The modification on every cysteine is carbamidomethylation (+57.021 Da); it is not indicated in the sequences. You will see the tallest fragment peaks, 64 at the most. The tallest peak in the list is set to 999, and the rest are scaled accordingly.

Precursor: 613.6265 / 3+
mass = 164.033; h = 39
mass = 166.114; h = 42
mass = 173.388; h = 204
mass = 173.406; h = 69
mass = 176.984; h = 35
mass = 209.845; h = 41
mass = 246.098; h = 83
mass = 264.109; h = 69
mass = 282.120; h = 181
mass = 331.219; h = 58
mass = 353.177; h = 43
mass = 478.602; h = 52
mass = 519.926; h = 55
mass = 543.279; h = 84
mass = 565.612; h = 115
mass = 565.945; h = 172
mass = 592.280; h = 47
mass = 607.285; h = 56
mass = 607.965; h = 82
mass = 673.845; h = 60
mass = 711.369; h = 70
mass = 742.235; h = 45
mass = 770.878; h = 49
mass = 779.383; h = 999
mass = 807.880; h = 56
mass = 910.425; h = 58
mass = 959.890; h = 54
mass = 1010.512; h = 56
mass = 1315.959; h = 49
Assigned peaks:
- y2 +RR, 331.219
- y2 2+, 166.114
- y13 2+, 779.383
- y13 3+, 519.926
- y14 3+ +H, 565.612
- b3 +GSH, 282.120
- b6 +PDL, 607.285
- y13-NH3 2+, 770.878
- b3-H2O, 264.109
- y14 3+ 13C, 565.945
Proposed peptides:
1) GSHPDLTQEEADLDRR	0.60
2) anything else	0.40
Measured neutral mass: 1837.858 Da

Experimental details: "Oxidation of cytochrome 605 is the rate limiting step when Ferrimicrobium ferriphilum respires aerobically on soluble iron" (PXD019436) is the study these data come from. The biological material was derived from Ferrimicrobium acidiphilum DSM 19497. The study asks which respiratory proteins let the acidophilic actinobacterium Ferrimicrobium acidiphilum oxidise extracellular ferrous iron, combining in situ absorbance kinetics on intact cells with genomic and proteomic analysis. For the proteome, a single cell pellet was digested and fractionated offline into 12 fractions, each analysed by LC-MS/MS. Sample conditions: run type: fraction series; strain: DSM 19497; material: cells; fraction: basic reverse phase fraction 02. Proteolytic enzyme: trypsin. For these measurements the instrument was Orbitrap Fusion and fragmentation was done by HCD.